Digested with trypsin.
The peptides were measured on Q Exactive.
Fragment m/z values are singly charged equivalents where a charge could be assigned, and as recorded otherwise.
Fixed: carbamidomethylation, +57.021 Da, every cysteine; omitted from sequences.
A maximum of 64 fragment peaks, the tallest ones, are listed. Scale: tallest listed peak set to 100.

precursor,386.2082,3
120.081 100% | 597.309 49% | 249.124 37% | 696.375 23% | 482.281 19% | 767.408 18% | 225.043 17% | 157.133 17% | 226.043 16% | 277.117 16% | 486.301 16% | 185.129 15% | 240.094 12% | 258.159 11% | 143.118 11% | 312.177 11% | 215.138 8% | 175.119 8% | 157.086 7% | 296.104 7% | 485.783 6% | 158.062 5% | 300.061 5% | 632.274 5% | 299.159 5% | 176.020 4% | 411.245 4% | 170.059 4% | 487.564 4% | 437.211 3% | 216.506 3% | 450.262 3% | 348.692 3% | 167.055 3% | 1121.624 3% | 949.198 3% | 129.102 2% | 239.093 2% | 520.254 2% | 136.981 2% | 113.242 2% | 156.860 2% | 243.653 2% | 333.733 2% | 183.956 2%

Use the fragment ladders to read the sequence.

From precursor m/z 386.2082 and charge 3+, the neutral mass comes to 1155.603 Da.

y series (read from the C-terminus; start 19.018, water plus a proton):
y1 175.119: +156.101 = R
y2 312.177: +137.058 = H
y3 411.245: +99.068 = V
y4 482.281: +71.036 = A
y5 597.309: +115.028 = D
y6 696.375: +99.066 = V
y7 767.408: +71.033 = A
The last y ion falls 389.20 short of MH+, which corresponds to an unread stretch

What the steps support is [389.20]AVDAVHR; they leave the rest open.

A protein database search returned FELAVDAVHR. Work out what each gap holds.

- FEL: calculated 389.195, observed 389.20
Calculated mass 1155.604 Da; observed 1155.603 Da.

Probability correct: 99%
Peak annotations: 175.119 y1 +R | 312.177 y2 +H | 411.245 y3 +V | 482.281 y4 +A | 597.309 y5 +D | 299.159 y5^2+ | 696.375 y6 +V | 348.692 y6^2+ | 767.408 y7 +A | 277.117 b2 +FE | 249.124 a2 | 157.133 int(LA-CO) | 185.129 int(LA) | 120.081 imm. F